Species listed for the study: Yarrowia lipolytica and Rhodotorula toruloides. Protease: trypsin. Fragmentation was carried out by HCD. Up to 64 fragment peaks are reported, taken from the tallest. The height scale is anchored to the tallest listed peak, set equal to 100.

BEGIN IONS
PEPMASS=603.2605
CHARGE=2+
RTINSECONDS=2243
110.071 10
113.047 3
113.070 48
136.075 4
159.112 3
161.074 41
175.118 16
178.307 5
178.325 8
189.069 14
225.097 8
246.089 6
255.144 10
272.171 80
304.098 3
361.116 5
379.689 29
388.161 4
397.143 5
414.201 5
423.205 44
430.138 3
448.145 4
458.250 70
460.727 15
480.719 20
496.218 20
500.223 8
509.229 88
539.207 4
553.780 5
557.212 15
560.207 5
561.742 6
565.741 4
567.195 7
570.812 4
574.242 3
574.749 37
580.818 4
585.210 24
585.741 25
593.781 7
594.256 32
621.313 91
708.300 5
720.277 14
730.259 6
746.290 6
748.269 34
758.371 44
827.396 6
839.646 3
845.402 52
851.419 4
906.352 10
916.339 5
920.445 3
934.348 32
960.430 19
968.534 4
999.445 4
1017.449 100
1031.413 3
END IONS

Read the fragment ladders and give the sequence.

Precursor: m/z 603.2605; charge: 2+; neutral mass: 1204.506 Da.

y ladder from the C-terminus, baseline water + proton = 19.018:
y1 175.118: +156.100 = R
y2 272.171: +97.053 = P
y3 458.250: +186.079 = W
y4 621.313: +163.063 = Y
y5 758.371: +137.058 = H
y6 845.402: +87.031 = S
y7 960.430: +115.028 = D
y8 1017.449: +57.019 = G
What remains between the final y ion and the whole peptide (MH+)? 188.06 = a gap (could be G + M, or S + T, in either order)

b ions: N-terminus first, starting mass one proton (1.007):
b2 189.069: +188.062 = a gap (could be G + M, or S + T, in either order)
b3 246.089: +57.020 = G
b4 361.116: +115.027 = D
b5 448.145: +87.029 = S
b6 585.210: +137.065 = H
b7 748.269: +163.059 = Y
b8 934.348: +186.079 = W
Subtracting water and the last b ion from MH+: 253.16 = a gap (could be P + R, in either order)

These steps get as far as <gap 188.062>GDSHYWPR, leaving the gaps open.

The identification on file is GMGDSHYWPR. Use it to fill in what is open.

188.062: GM, 188.062 by calculation
The peptide's calculated mass is 1204.508 Da.

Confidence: 99%
Annotated peaks: immonium H 110.071 | immonium Y 136.075 | a2 161.074 | y1 175.118 | b2 189.069 | int(SH) 225.097 | b3 246.089 | y2-NH3 255.144 | y2 272.171 | b4 361.116 | y5++ 379.689 | int(SHY) 388.161 | int(GDSH) 397.143 | y6-H2O++ 414.201 | y6++ 423.205 | b5-H2O 430.138 | b5 448.145 | y3 458.250 | y7++ 480.719 | y8-H2O++ 500.223 | y8++ 509.229 | a6 557.212 | y9-H2O++ 565.741 | b6-H2O 567.195 | int(SHYW) 574.242 | y9++ 574.749 | b6 585.210 | parent-H2O++ 594.256 | y4 621.313 | a7 720.277 | b7-H2O 730.259 | b7 748.269 | y5 758.371 | y6-H2O 827.396 | y6 845.402 | a8 906.352 | b8-H2O 916.339 | b8 934.348 | y7 960.430 | y8-H2O 999.445 | y8 1017.449